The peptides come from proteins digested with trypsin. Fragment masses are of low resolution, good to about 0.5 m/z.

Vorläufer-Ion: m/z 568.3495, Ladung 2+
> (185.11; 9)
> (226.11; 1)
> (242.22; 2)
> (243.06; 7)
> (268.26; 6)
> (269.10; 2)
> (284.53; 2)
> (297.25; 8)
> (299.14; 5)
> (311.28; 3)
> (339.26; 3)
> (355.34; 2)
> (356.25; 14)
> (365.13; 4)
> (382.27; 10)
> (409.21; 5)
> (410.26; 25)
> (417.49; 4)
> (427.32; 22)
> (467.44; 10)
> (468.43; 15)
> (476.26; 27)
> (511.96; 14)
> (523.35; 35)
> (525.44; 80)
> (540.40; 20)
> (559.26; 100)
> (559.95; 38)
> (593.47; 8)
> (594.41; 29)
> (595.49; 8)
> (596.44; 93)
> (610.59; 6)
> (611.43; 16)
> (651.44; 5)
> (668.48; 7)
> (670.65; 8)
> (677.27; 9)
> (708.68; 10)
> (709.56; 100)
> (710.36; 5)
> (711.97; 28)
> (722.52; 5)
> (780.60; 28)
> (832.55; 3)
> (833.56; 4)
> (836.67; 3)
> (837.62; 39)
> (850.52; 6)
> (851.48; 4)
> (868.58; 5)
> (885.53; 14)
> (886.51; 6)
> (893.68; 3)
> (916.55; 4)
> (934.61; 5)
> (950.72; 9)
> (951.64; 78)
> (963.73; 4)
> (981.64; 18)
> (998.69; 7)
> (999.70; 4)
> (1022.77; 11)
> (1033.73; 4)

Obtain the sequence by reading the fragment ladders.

Converting the precursor at m/z 568.3495 (2+) to neutral mass gives 1134.684 Da.

y ladder, starting at 19.018 for water plus a proton, read from the C-terminus:
y? 268.26: +249.24 = a gap that this step does not resolve
y? 468.43: +200.17 = a gap consistent with A + E, or L/I + S, or T + V
y? 525.44: +57.01 = G
y? 596.44: +71.00 = A
y? 709.56: +113.12 = L/I
y? 780.60: +71.04 = A
y? 837.62: +57.02 = G
y? 951.64: +114.02 = N
y? 1022.77: +71.13 = A
Remaining mass between the last y ion and MH+: 112.92 = L/I

b ladder as read from the N-terminus, with a proton (1.007) as the base:
b2 185.11: +184.10 = a gap consistent with A + L/I, or P + S
b4 356.25: +171.14 = a gap consistent with G + N
b5 427.32: +71.07 = A
b6 540.40: +113.08 = L/I
b7 611.43: +71.03 = A
b8 668.48: +57.05 = G
b10 868.58: +200.10 = a gap consistent with A + E, or L/I + S, or T + V
b11 981.64: +113.06 = L/I
Subtract the last b ion from the whole peptide (MH+, less water): 136.04 = a gap that this step does not resolve

So far the sequence reads LANGALAG{200.10}L{136.04}, with masses in place of the unread parts. Each L may be isoleucine.

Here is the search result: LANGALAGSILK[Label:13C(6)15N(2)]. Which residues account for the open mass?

- SI: calculated 200.116, observed 200.10
- K[Label:13C(6)15N(2)]: calculated 136.109, observed 136.04
The peptide's calculated mass is 1134.685 Da.

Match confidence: 0.99
Explained peaks: b2 = 185.11 | y2 = 268.26 | b4-NH3 = 339.26 | y7^2 = 355.34 | b4 = 356.25 | b5-H2O = 409.21 | b5-NH3 = 410.26 | b5 = 427.32 | y10-H2O^2 = 467.44 | y4 = 468.43 | y11^2 = 511.96 | b6-NH3 = 523.35 | y5 = 525.44 | b6 = 540.40 | precursor-H2O^2 = 559.26 | b7-H2O = 593.47 | b7-NH3 = 594.41 | b7-NH3 iso1 = 595.49 | y6 = 596.44 | b7 = 611.43 | b8-NH3 = 651.44 | b8 = 668.48 | y7 = 709.56 | y8 = 780.60 | y9 = 837.62 | b10-H2O = 850.52 | b10 = 868.58 | y10-NH3 = 934.61 | y10 = 951.64 | b11-H2O = 963.73 | b11 = 981.64 | y11 = 1022.77